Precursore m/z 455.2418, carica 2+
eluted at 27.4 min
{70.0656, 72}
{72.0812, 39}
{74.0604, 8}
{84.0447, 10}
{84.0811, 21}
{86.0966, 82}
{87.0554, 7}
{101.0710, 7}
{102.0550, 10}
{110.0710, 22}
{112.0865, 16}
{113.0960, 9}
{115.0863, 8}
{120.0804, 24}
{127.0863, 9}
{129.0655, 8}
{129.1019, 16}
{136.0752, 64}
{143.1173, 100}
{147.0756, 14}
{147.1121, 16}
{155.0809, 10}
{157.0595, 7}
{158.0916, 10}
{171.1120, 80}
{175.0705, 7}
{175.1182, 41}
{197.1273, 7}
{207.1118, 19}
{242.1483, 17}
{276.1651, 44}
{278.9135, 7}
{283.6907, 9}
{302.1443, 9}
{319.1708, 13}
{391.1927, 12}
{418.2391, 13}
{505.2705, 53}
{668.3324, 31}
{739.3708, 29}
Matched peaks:
y1 +R: 175.1182
y3 +GS: 319.1708
y4 +V: 418.2391
y5 +S: 505.2705
y6 +Y: 668.3324
y7 +A: 739.3708
b2 +GL: 171.1120
b3 +A: 242.1483
y1-17: 158.0916
y3-17: 302.1443
a2: 143.1173
immonium V: 72.0812
immonium L/I: 86.0966
immonium R-17: 112.0865
immonium Y: 136.0752
Possible peptides: {"GLAYSVGSR": 0.99}
Modified residues: none
Molecular formula: C39H64N12O13
Monoisotopic mass: 908.4716 Da
Source protein: Putative Peptidase M16 (NITMOv2_4602, A0A0K2GJE6)
Species: Nitrospira moscoviensis
Neutral mass: 908.469 Da
Stretches of unproven order: G1-L2, G7-S8

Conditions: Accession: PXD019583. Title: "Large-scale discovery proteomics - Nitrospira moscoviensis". Species: Nitrospira moscoviensis. Experimental condition: run type: fraction series; strain: M-1; genome: NZ_CP011801.1; material: cells; medium: NOB mineral salts medium with nitrite; setting: membrane bioreactor, steady state; extract: soluble protein fraction, high pH reversed-phase fractionated; fraction: high pH fraction 3. The peptides result from digestion with trypsin. Instrument | Q Exactive.